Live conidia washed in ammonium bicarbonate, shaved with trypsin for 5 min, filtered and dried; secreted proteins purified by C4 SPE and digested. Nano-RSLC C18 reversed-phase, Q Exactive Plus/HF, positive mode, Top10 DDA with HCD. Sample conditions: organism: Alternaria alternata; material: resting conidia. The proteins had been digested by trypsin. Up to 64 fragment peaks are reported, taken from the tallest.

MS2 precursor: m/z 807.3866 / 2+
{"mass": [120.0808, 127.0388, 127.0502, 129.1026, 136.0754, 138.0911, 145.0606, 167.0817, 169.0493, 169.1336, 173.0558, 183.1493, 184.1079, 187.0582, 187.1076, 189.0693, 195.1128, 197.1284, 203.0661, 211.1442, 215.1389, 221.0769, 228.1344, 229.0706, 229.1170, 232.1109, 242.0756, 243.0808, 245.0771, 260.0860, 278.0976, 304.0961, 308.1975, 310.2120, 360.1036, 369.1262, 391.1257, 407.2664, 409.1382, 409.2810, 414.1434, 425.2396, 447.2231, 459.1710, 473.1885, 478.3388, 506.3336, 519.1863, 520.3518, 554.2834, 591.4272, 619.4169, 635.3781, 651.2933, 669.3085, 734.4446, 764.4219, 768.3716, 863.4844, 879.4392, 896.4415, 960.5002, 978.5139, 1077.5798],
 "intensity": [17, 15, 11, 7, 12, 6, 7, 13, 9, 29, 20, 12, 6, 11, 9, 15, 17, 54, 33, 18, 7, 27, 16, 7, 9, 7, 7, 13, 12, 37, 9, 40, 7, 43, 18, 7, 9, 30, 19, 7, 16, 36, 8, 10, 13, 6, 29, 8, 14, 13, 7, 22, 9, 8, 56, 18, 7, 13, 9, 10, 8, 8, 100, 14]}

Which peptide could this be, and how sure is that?
VPLPVIDEDVQMGDS
Confidence: very strong

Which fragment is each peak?
145.06 [GD-CO internal]; 169.13 [a2]; 173.06 [GD internal]; 183.15 [PL-CO internal]; 189.07 [MG internal]; 197.13 [b2]; 203.07 [y2-H2O]; 211.14 [PL internal]; 221.08 [y2]; 228.13 [VQ internal]; 229.12 [ID internal]; 245.08 [DE internal]; 260.09 [y3-H2O]; 278.10 [y3]; 304.10 [MGD internal]; 308.20 [PLP internal]; 310.21 [b3]; 360.10 [DED internal]; 391.13 [y4-H2O]; 407.27 [b4]; 409.14 [y4]; 425.24 [PVID internal]; 459.17 [DEDV internal]; 473.19 [IDED internal]; 478.34 [a5]; 506.33 [b5]; 519.19 [y5-H2O]; 520.35 [PLPVI internal]; 554.28 [PVIDE internal]; 619.42 [b6]; 635.38 [PLPVID internal]; 669.31 [PVIDED internal]; 734.44 [b7]; 863.48 [b8]; 960.50 [b9-H2O]; 978.51 [b9]; 1077.58 [b10]

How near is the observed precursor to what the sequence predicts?
Theoretical m/z = 807.3900, thus error = -4.2 ppm.

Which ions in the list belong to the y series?
y2, y3 and y4.